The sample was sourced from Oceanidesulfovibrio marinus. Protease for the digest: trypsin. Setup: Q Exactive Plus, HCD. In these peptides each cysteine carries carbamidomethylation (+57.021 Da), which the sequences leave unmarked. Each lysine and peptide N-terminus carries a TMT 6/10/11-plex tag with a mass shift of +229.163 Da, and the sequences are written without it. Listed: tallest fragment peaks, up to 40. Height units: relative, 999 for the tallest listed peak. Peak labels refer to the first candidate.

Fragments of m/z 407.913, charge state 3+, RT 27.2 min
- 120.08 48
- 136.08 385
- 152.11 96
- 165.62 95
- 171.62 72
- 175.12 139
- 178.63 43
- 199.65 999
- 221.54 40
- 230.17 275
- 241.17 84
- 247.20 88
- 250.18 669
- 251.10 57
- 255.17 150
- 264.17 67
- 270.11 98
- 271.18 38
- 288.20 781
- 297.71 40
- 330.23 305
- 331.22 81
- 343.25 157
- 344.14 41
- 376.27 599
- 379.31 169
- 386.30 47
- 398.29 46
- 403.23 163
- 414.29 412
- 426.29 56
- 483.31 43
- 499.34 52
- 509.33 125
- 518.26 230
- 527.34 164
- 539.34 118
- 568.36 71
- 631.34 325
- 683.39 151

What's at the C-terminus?
K, lysine.

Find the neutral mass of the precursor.
1220.717 Da. Working: subtract the proton mass 1.00728 from the m/z, then multiply by 3.

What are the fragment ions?
| m/z | ion |
|---|---|
| 376.27 | y1 +K |
| 539.34 | y2 +Y |
| 343.25 | b1 +L |
| 414.29 | b2 +A |
| 568.36 | b4 +PG |
| 683.39 | b5 +D |
| 386.30 | a2 |
| 270.11 | internal-PGD |
| 136.08 | immonium Y |
| 230.17 | cleaved tag |

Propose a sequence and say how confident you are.
LAPGDYK
Match probability: 0.99

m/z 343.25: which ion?
The ion observed at m/z 343.25 is b1. It represents the first residue (L), charge 1+.

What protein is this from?
Transmembrane protein (Alph_Pro_TM) (E8L03_12550, A0ABX6NHS3), residues 179 to 185 (not unique: other genes encoding it, 1).

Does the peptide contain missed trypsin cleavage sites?
It has none.